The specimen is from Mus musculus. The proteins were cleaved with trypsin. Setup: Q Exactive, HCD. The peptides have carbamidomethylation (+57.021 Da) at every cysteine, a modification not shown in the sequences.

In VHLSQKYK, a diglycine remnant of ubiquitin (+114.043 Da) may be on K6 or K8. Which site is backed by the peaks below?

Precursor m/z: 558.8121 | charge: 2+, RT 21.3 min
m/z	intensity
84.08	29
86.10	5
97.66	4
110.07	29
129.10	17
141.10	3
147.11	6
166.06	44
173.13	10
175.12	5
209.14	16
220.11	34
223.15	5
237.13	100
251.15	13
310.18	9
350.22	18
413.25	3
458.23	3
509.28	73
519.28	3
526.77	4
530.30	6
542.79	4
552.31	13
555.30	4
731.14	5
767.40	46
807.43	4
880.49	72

Placement on K6 fits y1+ at 147.11 and y2+ at 310.18; placement on K8 does not. The modification is located at K6, i.e. VHLSQK[GG]YK.

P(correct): 0.99
Peak labels:
imm(K-NH3): 84.08
imm(L/I): 86.10
imm(H): 110.07
y1-H2O+: 129.10
y1+: 147.11
a2+: 209.14
HL-CO internal: 223.15
b2+: 237.13
HL internal: 251.15
y2+: 310.18
b3+: 350.22
SQK[GG] internal: 458.23
y7++: 509.28
y3+: 552.31
y5+: 767.40
y6+: 880.49